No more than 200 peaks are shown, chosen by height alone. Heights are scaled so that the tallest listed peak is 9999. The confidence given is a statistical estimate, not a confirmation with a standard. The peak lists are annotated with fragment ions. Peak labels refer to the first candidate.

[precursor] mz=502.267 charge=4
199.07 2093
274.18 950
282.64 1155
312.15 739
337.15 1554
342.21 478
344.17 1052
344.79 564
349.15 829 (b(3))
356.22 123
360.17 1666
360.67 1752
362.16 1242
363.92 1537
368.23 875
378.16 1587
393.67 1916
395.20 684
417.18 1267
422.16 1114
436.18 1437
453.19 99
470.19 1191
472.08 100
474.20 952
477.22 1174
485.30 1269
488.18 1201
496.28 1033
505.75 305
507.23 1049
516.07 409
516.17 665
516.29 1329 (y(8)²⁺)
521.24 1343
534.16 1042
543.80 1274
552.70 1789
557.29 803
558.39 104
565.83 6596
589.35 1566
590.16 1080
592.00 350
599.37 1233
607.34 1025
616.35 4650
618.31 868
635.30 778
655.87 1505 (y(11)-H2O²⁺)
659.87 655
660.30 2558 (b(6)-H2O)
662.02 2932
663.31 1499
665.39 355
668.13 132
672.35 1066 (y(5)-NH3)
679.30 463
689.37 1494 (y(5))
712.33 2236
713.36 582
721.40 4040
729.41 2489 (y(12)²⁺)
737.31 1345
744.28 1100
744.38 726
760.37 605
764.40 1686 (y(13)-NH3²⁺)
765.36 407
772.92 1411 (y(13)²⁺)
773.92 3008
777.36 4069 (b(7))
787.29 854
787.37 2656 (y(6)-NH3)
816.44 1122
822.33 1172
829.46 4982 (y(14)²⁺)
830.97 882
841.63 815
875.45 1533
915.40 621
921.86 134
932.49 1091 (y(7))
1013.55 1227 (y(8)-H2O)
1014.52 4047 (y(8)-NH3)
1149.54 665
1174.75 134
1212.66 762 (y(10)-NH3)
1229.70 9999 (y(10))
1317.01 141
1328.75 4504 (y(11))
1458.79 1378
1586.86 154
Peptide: YGQISEVVVVKDRETQR
Estimated probability: 0.99
Not ruled out: n/a
Elemental formula: C86H144N26O29 | Calculated monoisotopic mass: 2005.0593 Da | Share of listed intensity explained: 35% | Backbone bonds with an ion: 8 of 16 | Protein's organism: Homo sapiens | Neutral mass: 2005.039 Da | Residues whose order the peaks leave open: Y1-Q3, K11-D12, R13-R17

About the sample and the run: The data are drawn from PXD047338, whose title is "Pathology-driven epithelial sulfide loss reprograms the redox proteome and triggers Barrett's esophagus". Species: Homo sapiens. Sample details: material: esophageal biopsy. Proteins were proteolysed with trypsin. The instrument used was timsTOF Pro 2.